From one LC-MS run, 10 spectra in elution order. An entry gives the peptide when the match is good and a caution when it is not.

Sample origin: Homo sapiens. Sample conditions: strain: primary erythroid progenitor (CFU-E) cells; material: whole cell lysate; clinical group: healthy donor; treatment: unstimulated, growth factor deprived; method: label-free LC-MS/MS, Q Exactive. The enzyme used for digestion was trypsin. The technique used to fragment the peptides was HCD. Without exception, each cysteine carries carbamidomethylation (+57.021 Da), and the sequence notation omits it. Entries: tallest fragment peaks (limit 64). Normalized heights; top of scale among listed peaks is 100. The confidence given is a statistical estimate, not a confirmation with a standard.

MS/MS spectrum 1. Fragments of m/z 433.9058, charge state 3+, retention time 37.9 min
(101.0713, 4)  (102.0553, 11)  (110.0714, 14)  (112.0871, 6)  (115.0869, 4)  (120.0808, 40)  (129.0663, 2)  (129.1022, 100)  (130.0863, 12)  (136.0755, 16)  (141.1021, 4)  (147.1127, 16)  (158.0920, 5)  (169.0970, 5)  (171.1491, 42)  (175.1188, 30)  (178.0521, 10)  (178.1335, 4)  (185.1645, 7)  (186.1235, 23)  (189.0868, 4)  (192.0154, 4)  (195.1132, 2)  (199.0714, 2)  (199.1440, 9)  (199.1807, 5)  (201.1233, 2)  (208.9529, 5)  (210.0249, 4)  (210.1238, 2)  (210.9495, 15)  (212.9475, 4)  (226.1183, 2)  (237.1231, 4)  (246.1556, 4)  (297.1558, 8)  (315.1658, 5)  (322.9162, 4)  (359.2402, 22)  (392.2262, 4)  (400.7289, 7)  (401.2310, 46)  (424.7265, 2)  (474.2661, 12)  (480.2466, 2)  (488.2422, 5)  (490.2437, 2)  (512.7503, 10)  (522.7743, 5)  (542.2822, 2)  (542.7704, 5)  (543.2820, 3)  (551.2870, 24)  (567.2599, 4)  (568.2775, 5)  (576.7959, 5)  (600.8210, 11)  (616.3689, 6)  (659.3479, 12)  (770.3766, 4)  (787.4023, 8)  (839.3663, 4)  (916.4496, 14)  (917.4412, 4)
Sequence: VVGKEQGQN(deam)LAR
Estimated confidence: 98%
Matched peaks:
ion	m/z
y1 +R	175.1188
y2 +A	246.1556
y3 +L	359.2402
y4 +N(deam)	474.2661
y6 +GQ	659.3479
y7 +Q	787.4023
y8 +E	916.4496
y9^2+ +K	522.7743
y10^2+ +G	551.2870
y11^2+ +V	600.8210
b2 +VV	199.1440
y1-NH3	158.0920
y7-NH3	770.3766
y10-H2O^2+	542.2822
y10-NH3^2+	542.7704
a2	171.1491
int GKE-H2O	297.1558
int GKE	315.1658
Q immonium	101.0713
E immonium	102.0553
R-NH3 immonium	112.0871

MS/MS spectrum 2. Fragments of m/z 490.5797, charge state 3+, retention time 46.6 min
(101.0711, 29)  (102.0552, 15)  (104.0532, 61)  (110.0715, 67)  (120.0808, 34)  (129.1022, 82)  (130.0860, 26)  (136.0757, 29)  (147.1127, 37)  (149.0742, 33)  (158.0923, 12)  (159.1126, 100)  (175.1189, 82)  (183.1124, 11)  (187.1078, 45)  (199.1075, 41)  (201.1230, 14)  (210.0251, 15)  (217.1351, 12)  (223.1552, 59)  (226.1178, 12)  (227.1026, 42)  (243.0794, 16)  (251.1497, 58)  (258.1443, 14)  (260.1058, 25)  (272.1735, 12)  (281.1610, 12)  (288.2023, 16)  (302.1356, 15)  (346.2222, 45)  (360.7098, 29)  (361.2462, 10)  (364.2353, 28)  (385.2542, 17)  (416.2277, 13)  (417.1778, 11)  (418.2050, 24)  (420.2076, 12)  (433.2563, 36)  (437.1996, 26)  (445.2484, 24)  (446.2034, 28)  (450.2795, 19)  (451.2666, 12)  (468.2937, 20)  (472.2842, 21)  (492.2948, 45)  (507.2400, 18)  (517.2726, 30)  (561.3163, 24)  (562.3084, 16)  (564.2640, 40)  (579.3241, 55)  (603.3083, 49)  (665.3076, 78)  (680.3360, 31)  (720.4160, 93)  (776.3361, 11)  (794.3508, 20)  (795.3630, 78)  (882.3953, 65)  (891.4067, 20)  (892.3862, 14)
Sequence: HILSQPETGSGSEK
Estimated confidence: 99%
Matched peaks:
ion	m/z
y1 +K	147.1127
y4 +GSE	420.2076
y5 +S	507.2400
y6 +G	564.2640
y7 +T	665.3076
y8 +E	794.3508
y9 +P	891.4067
y9^2+	446.2034
b2 +HI	251.1497
b3 +L	364.2353
b4 +S	451.2666
b5 +Q	579.3241
y1-H2O	129.1022
y1-NH3	130.0860
y2-H2O	258.1443
y8-H2O	776.3361
y9-H2O^2+	437.1996
b3-H2O	346.2222
b4-H2O	433.2563
b5-H2O	561.3163
b5-H2O^2+	281.1610
a2	223.1552
Q immonium	101.0711
E immonium	102.0552
H immonium	110.0715
Another precursor seems to contribute: VSDYVQDR, charge 2, m/z 491.24; its peaks: y1 175.1189, b2 187.1078, b3 302.1356, y3 418.2050, y4 517.2726, y5 680.3360, y6 795.3630, y7 882.3953

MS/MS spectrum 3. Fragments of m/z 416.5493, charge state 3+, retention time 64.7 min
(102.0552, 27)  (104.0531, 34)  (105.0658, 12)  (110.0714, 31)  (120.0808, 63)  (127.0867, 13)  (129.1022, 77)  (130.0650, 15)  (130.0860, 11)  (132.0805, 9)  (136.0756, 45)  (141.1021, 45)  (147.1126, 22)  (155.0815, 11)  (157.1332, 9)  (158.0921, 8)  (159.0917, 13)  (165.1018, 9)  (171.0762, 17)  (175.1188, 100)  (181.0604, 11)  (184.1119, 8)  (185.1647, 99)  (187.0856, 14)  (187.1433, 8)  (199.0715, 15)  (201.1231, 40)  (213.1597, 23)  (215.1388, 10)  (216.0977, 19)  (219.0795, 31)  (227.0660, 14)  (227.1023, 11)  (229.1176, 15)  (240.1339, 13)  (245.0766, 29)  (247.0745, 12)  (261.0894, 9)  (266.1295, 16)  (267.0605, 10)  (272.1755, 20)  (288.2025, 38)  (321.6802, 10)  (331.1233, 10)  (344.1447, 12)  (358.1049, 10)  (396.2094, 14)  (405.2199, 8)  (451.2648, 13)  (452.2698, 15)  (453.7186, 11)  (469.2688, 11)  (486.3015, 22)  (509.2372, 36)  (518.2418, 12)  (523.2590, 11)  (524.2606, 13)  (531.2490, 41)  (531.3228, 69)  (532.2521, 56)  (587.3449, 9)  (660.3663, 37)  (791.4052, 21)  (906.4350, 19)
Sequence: LVEDMEN(deam)KIR
Estimated confidence: 99%
Matched peaks:
ion	m/z
y1 +R	175.1188
y2 +I	288.2025
y4 +N(deam)K	531.3228
y5 +E	660.3663
y6 +M	791.4052
y6^2+	396.2094
y7 +D	906.4350
y7^2+	453.7186
y8^2+ +E	518.2418
b2 +LV	213.1597
y1-NH3	158.0921
y5-H2O^2+	321.6802
y8-H2O^2+	509.2372
a2	185.1647
int VED	344.1447
E immonium	102.0552
M immonium	104.0531

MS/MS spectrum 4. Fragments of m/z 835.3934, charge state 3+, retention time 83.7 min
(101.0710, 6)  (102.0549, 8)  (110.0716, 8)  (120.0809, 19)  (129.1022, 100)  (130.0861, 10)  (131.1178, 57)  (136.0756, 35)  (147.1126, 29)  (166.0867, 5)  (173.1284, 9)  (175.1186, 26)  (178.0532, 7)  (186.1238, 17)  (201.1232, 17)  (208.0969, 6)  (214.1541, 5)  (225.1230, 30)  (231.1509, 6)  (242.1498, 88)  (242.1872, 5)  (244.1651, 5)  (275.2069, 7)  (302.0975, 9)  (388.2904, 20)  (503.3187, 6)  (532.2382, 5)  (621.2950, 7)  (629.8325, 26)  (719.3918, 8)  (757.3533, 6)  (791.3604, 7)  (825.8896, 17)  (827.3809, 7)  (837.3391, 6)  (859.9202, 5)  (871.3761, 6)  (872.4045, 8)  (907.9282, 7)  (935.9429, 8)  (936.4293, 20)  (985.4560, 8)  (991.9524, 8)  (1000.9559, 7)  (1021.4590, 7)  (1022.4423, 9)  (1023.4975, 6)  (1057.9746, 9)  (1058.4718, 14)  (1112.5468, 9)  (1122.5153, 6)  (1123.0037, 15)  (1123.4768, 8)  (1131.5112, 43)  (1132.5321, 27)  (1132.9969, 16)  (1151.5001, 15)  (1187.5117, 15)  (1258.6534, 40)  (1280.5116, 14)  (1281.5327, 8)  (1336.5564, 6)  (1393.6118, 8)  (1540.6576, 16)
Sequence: IQFDEGYDNYPGQEKTDDLKK at M+1
Estimated confidence: 90%
Matched peaks:
ion	m/z
y1 +K	147.1126
y2 +K	275.2069
y3 +L	388.2904
y4 +D	503.3187
y6 +TD	719.3918
y11	1258.6534
y11^2+	629.8325
y16^2+	935.9429
y18^2+ +DE	1057.9746
y19^2+ +F	1131.5112
b2 +IQ	242.1498
y1-H2O	129.1022
y1-NH3	130.0861
y17-NH3^2+	991.9524
y19-H2O^2+	1122.5153
y19-NH3^2+	1123.0037
b2-NH3	225.1230
a2	214.1541
int LK	242.1872
int DEG	302.0975
Q immonium	101.0710
E immonium	102.0549
F immonium	120.0809
Y immonium	136.0756
y18^2+ iso1	1058.4718

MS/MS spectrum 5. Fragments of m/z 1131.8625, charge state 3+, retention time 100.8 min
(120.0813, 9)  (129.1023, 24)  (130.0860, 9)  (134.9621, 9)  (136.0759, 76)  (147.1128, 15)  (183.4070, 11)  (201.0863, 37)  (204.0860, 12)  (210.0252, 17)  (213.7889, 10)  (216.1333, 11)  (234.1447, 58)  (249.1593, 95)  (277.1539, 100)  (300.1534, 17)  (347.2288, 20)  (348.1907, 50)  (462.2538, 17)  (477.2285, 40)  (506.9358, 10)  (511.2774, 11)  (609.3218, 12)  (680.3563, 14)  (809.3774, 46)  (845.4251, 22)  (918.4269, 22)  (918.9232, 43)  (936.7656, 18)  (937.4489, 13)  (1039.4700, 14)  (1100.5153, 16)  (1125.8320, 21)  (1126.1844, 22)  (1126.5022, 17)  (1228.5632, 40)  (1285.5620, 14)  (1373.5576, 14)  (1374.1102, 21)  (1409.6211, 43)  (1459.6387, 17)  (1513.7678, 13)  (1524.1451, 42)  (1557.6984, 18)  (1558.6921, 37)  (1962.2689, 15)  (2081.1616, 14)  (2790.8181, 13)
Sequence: YLAEVACGDDRKQTIDN(deam)SQGAYQEAFDISK
Estimated confidence: 45%
Could also be: YLAEVACGDDRKQ(deam)TIDNSQGAYQEAFDISK 30%; YLAEVACGDDRKQTIDNSQ(deam)GAYQEAFDISK 20%
Matched peaks, taking the likeliest candidate:
ion	m/z
y1 +K	147.1128
y2 +S	234.1447
y3 +I	347.2288
y4 +D	462.2538
y5 +F	609.3218
y6 +A	680.3563
y8 +QE	937.4489
y9 +Y	1100.5153
y11 +GA	1228.5632
y14 +N(deam)SQ	1558.6921
y24^2+	1374.1102
y25^2+ +A	1409.6211
b2 +YL	277.1539
b3 +A	348.1907
b4 +E	477.2285
b16^2+	918.4269
b27^2+	1524.1451
y1-H2O	129.1023
y1-NH3	130.0860
y2-H2O	216.1333
y23-NH3^2+	1285.5620
a2	249.1593
precursor-H2O^3+	1125.8320
precursor-NH3^3+	1126.1844
int AE	201.0863
int AEV	300.1534
F immonium	120.0813
Y immonium	136.0759
b16^2+ iso1	918.9232

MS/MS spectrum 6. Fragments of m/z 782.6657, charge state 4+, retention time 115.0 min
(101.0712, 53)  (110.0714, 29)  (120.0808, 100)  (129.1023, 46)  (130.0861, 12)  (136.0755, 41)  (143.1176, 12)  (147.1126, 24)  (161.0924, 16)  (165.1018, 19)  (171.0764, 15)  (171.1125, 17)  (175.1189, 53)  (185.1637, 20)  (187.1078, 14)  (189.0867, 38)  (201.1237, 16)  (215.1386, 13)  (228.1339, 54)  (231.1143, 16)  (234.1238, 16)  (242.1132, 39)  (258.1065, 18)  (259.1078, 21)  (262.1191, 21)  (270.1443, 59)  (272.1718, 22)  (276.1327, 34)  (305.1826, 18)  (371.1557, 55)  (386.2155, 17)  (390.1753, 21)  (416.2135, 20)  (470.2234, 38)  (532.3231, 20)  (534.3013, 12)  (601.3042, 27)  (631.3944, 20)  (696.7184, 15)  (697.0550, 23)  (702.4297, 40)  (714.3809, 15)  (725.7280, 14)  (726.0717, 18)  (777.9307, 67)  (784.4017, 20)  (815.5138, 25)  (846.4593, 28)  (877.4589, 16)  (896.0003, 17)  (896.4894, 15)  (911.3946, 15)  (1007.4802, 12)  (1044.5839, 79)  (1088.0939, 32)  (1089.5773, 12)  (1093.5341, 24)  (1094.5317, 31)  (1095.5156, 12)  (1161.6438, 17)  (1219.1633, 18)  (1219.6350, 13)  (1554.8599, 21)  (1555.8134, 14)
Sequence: TSVQFQNFSPTVVHPGDLQTQLAVQTKR at M+1
Estimated confidence: 90%
Matched peaks:
ion	m/z
y1 +R	175.1189
y4 +QTK	532.3231
y5 +V	631.3944
y6 +A	702.4297
y7 +L	815.5138
y14	1554.8599
y14^2+	777.9307
y15^2+ +H	846.4593
y16^2+ +V	896.0003
y19^2+ +PTV	1044.5839
y19^3+	696.7184
y20^2+ +S	1088.0939
y20^3+	725.7280
y21^2+ +F	1161.6438
b2 +TS	189.0867
b4 +VQ	416.2135
b2-H2O	171.0764
b3-H2O	270.1443
a2	161.0924
int AV-CO	143.1176
int AV	171.1125
int SV	187.1078
int TV	201.1237
int VQ	228.1339
int NF-CO	234.1238
int NF	262.1191
int QF	276.1327
int FQN	390.1753
int PTVVH	534.3013
Q immonium	101.0712
H immonium	110.0714
F immonium	120.0808
y19^3+ iso1	697.0550

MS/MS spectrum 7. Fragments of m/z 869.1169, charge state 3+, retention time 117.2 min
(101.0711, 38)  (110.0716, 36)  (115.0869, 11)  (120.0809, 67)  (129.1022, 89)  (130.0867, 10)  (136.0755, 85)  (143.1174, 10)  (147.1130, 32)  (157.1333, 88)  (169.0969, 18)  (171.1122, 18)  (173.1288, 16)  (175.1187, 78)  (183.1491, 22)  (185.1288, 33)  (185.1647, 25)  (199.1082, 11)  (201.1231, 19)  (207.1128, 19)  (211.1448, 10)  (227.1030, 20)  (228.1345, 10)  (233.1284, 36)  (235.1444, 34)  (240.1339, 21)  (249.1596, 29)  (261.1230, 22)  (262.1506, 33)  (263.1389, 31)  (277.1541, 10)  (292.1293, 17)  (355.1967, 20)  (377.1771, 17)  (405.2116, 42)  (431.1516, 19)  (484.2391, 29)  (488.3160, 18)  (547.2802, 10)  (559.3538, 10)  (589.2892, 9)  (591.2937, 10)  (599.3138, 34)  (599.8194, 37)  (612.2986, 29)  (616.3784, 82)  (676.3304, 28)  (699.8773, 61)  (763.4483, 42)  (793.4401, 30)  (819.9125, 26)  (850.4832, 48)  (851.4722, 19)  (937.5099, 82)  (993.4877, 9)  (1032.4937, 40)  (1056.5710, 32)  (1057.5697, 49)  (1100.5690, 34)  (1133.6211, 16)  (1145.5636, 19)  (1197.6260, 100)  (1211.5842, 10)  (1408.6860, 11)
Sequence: ALPEKEPLVSDNNPYSSFGATLVR at M+1
Estimated confidence: 85%
Matched peaks:
ion	m/z
y1 +R	175.1187
y4 +TLV	488.3160
y5 +A	559.3538
y6 +G	616.3784
y7 +F	763.4483
y8 +S	850.4832
y9 +S	937.5099
y10 +Y	1100.5690
y11 +P	1197.6260
y11^2+	599.3138
b2 +AL	185.1288
y13-NH3	1408.6860
a2	157.1333
int LP-CO	183.1491
int PE-CO	199.1082
int LP	211.1448
int PE	227.1030
int PY-CO	233.1284
int PY	261.1230
int SFG	292.1293
int PEK	355.1967
int SDNN	431.1516
int PEKE	484.2391
F immonium	120.0809
Y immonium	136.0755
y11^2+ iso1	599.8194

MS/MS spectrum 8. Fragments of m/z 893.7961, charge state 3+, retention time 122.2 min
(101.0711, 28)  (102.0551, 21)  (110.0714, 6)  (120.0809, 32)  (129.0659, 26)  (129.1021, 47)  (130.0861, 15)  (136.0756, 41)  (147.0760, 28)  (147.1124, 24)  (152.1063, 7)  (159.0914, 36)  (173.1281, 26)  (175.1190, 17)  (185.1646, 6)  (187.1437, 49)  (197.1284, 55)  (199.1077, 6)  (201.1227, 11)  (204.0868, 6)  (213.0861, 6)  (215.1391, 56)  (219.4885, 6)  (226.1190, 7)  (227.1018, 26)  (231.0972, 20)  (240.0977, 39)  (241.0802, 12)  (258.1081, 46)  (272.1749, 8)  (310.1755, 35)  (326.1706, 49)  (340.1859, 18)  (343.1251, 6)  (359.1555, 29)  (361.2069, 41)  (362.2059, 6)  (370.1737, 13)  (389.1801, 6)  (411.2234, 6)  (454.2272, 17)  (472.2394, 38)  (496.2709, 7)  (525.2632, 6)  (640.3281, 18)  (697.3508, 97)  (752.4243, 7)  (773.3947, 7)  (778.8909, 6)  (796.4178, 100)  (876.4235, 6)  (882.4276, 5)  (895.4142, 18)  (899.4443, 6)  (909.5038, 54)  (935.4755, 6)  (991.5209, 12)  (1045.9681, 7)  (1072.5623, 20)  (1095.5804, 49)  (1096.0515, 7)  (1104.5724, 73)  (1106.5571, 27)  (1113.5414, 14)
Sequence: LTEQPELANKVDM(ox)VWIVGGSSVYK
Estimated confidence: 90%
Matched peaks:
ion	m/z
y1 +K	147.1124
y2 +Y	310.1755
y4 +SV	496.2709
y6 +GS	640.3281
y7 +G	697.3508
y8 +V	796.4178
y9 +I	909.5038
y10 +W	1095.5804
y18^2+	991.5209
y20^2+ +PE	1104.5724
b2 +LT	215.1391
b4 +EQ	472.2394
y1-H2O	129.1021
y1-NH3	130.0861
y2-NH3^2+	147.0760
y20-NH3^2+	1096.0515
b2-H2O	197.1284
b3-H2O	326.1706
b4-H2O	454.2272
a2	187.1437
int PE-CO	199.1077
int TE-H2O	213.0861
int QP	226.1190
int PE	227.1018
int TE	231.0972
int EQ-H2O	240.0977
int EQ	258.1081
int PEL	340.1859
int TEQ	359.1555
int PELA	411.2234
int PELAN	525.2632
Q immonium	101.0711
E immonium	102.0551
Y immonium	136.0756
W immonium	159.0914

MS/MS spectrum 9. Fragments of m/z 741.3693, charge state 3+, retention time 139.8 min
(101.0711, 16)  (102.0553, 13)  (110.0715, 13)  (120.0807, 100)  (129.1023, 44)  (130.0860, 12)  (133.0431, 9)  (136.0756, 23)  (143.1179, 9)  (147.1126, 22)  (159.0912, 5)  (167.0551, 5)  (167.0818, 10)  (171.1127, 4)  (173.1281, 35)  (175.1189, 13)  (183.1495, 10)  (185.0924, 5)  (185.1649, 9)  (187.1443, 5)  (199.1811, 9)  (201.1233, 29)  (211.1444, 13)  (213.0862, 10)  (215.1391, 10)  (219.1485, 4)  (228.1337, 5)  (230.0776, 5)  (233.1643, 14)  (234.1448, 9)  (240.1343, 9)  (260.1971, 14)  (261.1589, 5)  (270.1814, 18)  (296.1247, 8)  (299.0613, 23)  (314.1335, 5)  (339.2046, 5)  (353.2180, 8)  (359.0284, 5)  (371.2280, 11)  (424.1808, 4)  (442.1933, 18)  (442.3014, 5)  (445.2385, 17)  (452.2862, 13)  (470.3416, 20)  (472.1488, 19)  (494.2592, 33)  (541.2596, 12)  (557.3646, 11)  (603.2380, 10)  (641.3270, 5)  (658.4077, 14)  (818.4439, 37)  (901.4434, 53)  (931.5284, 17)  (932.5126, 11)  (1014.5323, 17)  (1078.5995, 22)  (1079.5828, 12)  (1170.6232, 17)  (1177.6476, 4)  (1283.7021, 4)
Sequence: EMNDLPDTQVFICTSPLLK at M+1
Estimated confidence: 90%
Matched peaks:
ion	m/z
y1 +K	147.1126
y2 +L	260.1971
y3^2+ +L	187.1443
y5 +SP	557.3646
y6 +T	658.4077
y7 +C	818.4439
y8 +I	931.5284
y9 +F	1078.5995
b5	603.2380
y1-H2O	129.1023
y1-NH3	130.0860
y5-H2O^2+	270.1814
b4-H2O	472.1488
a1	102.0553
int PDT-H2O	296.1247
int PDT	314.1335
int PDTQ	442.1933
int PDTQV	541.2596
Q immonium	101.0711
F immonium	120.0807
C(cam) immonium	133.0431

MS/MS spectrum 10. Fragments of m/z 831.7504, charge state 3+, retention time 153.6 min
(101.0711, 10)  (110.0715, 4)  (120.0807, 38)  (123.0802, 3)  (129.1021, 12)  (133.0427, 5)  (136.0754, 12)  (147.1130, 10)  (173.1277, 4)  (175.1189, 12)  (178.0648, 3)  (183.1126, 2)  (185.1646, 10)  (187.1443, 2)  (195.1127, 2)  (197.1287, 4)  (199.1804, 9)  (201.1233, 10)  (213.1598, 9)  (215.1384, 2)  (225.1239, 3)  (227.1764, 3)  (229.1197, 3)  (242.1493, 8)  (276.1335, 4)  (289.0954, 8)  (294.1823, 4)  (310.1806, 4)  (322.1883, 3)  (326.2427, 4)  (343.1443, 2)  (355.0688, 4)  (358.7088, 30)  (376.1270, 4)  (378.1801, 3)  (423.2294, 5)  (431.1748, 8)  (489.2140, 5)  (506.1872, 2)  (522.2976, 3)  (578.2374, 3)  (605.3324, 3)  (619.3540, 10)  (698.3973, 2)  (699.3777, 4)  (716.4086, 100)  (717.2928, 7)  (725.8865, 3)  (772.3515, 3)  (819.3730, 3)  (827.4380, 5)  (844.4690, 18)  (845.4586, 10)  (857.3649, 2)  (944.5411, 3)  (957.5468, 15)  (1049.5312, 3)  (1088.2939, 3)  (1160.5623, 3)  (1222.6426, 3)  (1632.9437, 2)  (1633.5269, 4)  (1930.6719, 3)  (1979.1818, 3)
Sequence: LSCQPMLSLDDFQLQPPVTFR at M+1
Estimated confidence: 90%
Matched peaks:
ion	m/z
y1 +R	175.1189
y2 +F	322.1883
y3 +T	423.2294
y4 +V	522.2976
y5 +P	619.3540
y5^2+	310.1806
y6 +P	716.4086
y6^2+	358.7088
y7 +Q	844.4690
y8 +L	957.5468
b2 +LS	201.1233
b4 +CQ	489.2140
b6 +PM	717.2928
y6-H2O	698.3973
y6-NH3	699.3777
y7-NH3	827.4380
b2-H2O	183.1126
b3-H2O	343.1443
a2	173.1277
int PP	195.1127
int PV	197.1287
int LD	229.1197
int QL	242.1493
int FQ	276.1335
int CQ	289.0954
int PPV	294.1823
int SCQ	376.1270
int SLDD	431.1748
int DDFQ	506.1872
Q immonium	101.0711
F immonium	120.0807
C(cam) immonium	133.0427